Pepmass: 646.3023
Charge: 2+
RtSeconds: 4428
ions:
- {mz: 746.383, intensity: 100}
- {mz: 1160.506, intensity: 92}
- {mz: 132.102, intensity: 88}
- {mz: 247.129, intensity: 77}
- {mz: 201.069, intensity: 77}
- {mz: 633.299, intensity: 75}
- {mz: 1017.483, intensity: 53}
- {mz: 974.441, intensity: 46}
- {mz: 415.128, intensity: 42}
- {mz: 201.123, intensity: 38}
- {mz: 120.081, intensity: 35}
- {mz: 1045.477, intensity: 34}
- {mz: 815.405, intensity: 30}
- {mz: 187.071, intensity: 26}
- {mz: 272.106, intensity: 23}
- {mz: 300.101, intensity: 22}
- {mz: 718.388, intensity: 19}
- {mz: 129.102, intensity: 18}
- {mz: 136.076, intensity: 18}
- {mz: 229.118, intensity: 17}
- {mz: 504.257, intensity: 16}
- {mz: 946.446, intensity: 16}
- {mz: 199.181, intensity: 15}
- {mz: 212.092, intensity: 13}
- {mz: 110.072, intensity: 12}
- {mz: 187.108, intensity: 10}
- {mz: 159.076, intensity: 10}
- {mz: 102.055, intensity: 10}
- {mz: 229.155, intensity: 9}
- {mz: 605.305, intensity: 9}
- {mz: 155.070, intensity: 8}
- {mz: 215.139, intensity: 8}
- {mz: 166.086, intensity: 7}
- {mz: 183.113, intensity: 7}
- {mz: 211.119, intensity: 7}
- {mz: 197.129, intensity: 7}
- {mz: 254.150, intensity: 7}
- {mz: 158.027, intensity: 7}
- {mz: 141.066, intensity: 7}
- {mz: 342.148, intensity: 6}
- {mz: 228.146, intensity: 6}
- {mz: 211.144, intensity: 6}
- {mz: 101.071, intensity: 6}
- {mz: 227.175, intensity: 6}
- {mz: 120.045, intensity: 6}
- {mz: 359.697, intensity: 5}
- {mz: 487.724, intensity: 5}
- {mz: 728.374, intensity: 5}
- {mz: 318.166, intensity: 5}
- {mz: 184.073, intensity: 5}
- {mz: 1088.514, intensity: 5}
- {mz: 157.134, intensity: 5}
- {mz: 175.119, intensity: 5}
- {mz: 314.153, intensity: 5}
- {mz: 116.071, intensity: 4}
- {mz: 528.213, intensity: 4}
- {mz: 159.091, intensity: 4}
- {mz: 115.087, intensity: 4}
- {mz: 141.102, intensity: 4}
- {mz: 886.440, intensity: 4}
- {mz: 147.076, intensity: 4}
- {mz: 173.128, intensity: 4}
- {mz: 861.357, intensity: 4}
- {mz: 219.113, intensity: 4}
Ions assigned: 102.055 = Imm-E | 120.081 = Imm-F | 132.102 = y1 | 159.076 = internal AD-CO | 187.071 = internal AD | 211.119 = b2-NH3 | 228.146 = b2 | 229.118 = y2-H2O | 247.129 = y2 | 272.106 = internal C(nem)A-CO | 300.101 = internal C(nem)A | 314.153 = internal LC(nem)-CO | 318.166 = y3 | 342.148 = internal LC(nem) | 415.128 = internal C(nem)AD | 487.724 = b7++ | 504.257 = b4 | 528.213 = y4-H2O | 605.305 = a5 | 633.299 = b5 | 718.388 = a6 | 728.374 = b6-H2O | 746.383 = b6 | 946.446 = a7 | 974.441 = b7 | 1017.483 = a8 | 1045.477 = b8 | 1160.506 = b9
Proposed peptides:
1. ARFEELC(nem)ADL (0.99)
PTMs: N-ethylmaleimide on C7; Elemental formula: C56H86N14O19S; Monoisotopic mass: 1290.5914 Da; Precursor mass error: -1.1 ppm; Observed mass: 1290.590 Da

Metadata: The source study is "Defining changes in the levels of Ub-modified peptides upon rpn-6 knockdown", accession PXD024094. Sample: Caenorhabditis elegans. Sample details: material: whole worms; genotype: wild type; time: day 5 of adulthood; extract: diGly (K-ε-GG) peptide enrichment; treatment: vector RNAi (control). Proteolysis: trypsin. Spectra from Q Exactive HF, fragmentation method HCD.